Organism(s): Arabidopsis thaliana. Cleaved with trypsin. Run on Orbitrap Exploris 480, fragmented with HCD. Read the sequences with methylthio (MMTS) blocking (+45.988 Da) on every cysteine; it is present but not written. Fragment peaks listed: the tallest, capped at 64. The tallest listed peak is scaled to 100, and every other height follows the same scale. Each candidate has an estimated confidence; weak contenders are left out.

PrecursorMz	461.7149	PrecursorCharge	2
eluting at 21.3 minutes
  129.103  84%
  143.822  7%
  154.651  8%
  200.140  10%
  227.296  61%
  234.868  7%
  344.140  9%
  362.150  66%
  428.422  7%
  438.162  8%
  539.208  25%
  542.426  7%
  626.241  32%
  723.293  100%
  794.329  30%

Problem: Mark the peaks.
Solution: 200.14 [b2]; 362.15 [y7(2+)]; 438.16 [y4]; 539.21 [y5]; 626.24 [y6]; 723.29 [y7]; 794.33 [y8]

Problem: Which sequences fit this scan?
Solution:
1. KAPSTGGCR (confidence 0.99)

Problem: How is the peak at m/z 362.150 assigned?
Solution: At m/z 362.150: y7(2+), corresponding to the last 7 residues (PSTGGCR), charge 2+.